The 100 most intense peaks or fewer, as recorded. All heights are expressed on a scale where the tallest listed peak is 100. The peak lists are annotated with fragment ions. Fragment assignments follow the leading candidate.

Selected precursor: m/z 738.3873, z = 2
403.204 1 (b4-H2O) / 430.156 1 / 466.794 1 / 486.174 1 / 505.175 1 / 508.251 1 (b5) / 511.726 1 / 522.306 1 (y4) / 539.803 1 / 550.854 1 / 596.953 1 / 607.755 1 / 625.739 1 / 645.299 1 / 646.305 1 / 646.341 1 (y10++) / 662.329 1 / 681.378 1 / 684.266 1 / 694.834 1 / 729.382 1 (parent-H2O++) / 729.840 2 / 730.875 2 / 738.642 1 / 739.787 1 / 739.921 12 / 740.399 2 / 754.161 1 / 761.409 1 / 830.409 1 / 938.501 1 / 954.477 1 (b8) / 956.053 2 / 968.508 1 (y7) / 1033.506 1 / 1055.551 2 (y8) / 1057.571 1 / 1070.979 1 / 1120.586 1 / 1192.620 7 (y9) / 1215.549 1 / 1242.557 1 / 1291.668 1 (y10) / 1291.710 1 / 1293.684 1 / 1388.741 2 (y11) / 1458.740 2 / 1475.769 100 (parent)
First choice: SPVHSK(hib)TMTVFR (confidence 0.30)

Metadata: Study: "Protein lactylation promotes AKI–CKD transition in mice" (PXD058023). The sample analysed here came from Mus musculus. Sample conditions: material: kidney. Proteins were proteolysed with trypsin. Instrument = timsTOF Pro. Charge deconvolution was applied to those fragments whose charge was readable.